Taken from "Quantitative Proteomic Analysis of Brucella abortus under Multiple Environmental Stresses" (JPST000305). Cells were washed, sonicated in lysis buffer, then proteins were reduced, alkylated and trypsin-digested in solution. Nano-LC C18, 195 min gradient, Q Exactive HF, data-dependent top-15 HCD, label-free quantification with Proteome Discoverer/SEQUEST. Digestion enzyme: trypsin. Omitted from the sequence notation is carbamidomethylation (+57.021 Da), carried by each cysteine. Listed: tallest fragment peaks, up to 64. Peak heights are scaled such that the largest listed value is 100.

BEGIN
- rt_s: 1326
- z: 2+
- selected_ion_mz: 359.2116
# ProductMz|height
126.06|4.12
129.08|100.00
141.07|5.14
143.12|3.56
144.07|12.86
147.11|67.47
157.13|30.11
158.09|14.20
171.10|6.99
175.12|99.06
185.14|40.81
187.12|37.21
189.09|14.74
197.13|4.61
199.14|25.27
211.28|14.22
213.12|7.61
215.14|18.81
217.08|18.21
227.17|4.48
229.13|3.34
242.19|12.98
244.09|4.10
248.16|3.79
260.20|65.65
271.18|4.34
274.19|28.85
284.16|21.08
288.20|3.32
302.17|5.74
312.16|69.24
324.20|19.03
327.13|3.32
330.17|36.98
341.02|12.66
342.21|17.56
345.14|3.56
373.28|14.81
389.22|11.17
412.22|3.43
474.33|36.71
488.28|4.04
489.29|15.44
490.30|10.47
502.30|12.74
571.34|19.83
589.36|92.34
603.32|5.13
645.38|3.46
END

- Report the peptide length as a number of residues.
  7 residues long.

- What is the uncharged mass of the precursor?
  First m/z − 1.00728, then × 2: 716.409 Da.

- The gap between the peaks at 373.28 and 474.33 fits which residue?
  The step is 101.05; threonine (T) has residue mass 101.05 and matches it.

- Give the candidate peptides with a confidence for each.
  GADTIIK
How sure: 99%

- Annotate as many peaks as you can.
  147.11	y1
242.19	y2-H2O
244.09	b3
260.20	y2
312.16	int DTI-H2O
327.13	b4-H2O
330.17	int DTI
345.14	b4
373.28	y3
474.33	y4
571.34	y5-H2O
589.36	y5

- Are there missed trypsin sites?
  Zero missed sites.

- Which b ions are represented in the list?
  b3 and b4.

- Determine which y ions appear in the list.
  y1, y2, y3, y4 and y5.